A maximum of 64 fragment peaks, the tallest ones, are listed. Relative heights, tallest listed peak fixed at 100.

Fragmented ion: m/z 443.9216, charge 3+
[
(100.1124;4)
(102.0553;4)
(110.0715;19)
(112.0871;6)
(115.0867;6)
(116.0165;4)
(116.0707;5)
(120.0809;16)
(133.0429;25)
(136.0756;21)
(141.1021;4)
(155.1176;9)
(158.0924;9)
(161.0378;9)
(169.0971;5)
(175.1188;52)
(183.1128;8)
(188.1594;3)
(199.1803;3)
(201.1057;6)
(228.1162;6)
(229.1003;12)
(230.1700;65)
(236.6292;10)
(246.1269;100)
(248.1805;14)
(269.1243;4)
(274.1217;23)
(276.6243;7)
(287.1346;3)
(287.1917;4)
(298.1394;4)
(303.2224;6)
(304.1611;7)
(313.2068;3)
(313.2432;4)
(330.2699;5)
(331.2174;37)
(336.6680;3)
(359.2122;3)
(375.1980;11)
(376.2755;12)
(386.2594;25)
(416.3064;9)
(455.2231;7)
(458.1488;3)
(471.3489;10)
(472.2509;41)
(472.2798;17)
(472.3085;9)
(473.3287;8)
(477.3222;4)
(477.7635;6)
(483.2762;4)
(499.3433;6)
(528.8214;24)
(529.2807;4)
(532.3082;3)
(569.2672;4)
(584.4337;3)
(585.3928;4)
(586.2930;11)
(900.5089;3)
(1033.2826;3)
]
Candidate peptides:
- C[Carbamidomethyl]LIK[TMT6plex]NPAER, 99%
Modifications: carbamidomethylation on C1 and a TMT 6/10/11-plex tag on K4
Elemental formula: C54[13C]4H101N16[15N]O16S
Calculated mass: 1328.7437 Da
Error: -0.6 ppm
Explained intensity: 61%
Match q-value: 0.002
Observed mass: 1328.743 Da
Matched peaks: y1 = 175.1188, y2 = 304.1611, y3 = 375.1980, y4 = 472.2509, y4 2+ = 236.6292, y5 = 586.2930, y6 2+ = 472.2798, y7 2+ = 528.8214, b2 = 274.1217, y1-NH3 = 158.0924, y2-NH3 = 287.1346, y4-NH3 = 455.2231, y4-NH3 2+ = 228.1162, y5-NH3 = 569.2672, a1 = 133.0429, a2 = 246.1269, a3 = 359.2122, int PA-CO = 141.1021, int PA = 169.0971, int PAE = 298.1394, int IK[TMT6plex] = 471.3489, int K[TMT6plex]N = 472.3085, int LIK[TMT6plex] = 584.4337, int IK[TMT6plex]N = 585.3928, imm E = 102.0553, imm R-NH3 = 112.0871, cleaved tag = 230.1700

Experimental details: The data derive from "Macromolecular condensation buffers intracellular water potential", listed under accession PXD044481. Sample from Mus musculus. Sample conditions: material: primary lung fibroblasts; tmt channels: control, hypoosmotic, hyperosmotic, low temperature, high temperature (duplicates) mixed in one run. Proteolysis was carried out with trypsin. How were the spectra acquired? On Q Exactive, using HCD.